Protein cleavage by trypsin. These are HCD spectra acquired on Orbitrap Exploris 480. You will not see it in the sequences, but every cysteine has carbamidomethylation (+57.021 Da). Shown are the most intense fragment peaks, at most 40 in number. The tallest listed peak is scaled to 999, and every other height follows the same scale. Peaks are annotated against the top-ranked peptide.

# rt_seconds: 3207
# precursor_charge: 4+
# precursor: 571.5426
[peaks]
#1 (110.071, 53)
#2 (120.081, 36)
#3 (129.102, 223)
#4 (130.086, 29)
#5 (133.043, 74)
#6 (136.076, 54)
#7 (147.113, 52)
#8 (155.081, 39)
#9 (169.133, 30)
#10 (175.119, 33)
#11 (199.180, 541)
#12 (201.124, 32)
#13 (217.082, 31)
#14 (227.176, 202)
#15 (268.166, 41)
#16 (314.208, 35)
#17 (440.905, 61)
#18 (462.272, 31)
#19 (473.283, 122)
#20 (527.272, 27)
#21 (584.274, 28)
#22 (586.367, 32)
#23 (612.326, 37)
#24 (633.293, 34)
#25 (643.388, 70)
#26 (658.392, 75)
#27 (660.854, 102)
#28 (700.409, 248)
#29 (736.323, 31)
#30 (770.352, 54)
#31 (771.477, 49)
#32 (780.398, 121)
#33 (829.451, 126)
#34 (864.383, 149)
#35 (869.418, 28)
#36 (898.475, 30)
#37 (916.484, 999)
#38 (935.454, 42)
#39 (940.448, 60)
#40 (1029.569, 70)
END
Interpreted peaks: y1 at 175.119, y6 at 633.293, y7 at 770.352, y8 at 869.418, y9 at 940.448, y10^2 at 527.272, y12^2 at 612.326, y13^2 at 660.854, y13^3 at 440.905, b6 at 736.323, b8 at 864.383, imm(H) at 110.071, imm(Y) at 136.076
Candidate sequences:
1) RTYEEGAGVPGLIAVHQDASGR - 90%
Chemical formula: C97H155N31O33; Monoisotopic mass: 2282.1404 Da; Precursor mass error: +0.4 ppm; Measured neutral mass: 2282.141 Da; Stretches of unproven order: R1-G6, A7-G8, G11-L12, Q17-G21
Likely also present: IISEGGIGAGLR/2 at m/z 571.83, with b2 at 227.176, b3 at 314.208, y5 at 473.283, y6 at 586.367, y7 at 643.388, y8 at 700.409, y9 at 829.451, y10 at 916.484, y11 at 1029.569